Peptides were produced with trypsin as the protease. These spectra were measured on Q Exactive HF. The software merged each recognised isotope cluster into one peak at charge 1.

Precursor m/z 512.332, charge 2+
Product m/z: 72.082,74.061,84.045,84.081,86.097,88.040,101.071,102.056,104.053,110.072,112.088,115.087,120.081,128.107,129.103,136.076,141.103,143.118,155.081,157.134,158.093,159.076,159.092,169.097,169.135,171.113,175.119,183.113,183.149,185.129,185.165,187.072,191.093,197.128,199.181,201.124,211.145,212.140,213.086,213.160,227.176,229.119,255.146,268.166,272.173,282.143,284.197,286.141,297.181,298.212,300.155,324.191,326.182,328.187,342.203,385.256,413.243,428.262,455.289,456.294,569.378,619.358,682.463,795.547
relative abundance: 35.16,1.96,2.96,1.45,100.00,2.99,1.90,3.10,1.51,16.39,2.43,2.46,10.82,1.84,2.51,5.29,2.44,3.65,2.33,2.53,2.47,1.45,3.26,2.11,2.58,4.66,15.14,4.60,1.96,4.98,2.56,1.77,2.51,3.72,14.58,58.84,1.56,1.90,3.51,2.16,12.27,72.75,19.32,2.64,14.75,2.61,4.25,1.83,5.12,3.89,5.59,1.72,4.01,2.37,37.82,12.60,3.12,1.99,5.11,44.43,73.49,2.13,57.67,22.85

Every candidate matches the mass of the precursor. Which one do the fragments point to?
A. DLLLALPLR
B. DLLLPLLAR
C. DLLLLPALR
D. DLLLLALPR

Option D: DLLLLALPR.

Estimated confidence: 0.99
Peaks accounted for: 86.097: imm L/I, 88.040: a1, 112.088: imm R-NH3, 157.134: int(LA-CO), 158.093: y1-NH3, 175.119: y1, 183.149: int(LP-CO), 185.129: int(LA), 199.181: int(LL-CO), 201.124: a2, 211.145: int(LP), 227.176: int(LL), 229.119: b2, 255.146: y2-NH3, 272.173: y2, 298.212: int(LLA), 324.191: b3-H2O, 342.203: b3, 385.256: y3, 455.289: b4, 456.294: y4, 569.378: y5, 682.463: y6, 795.547: y7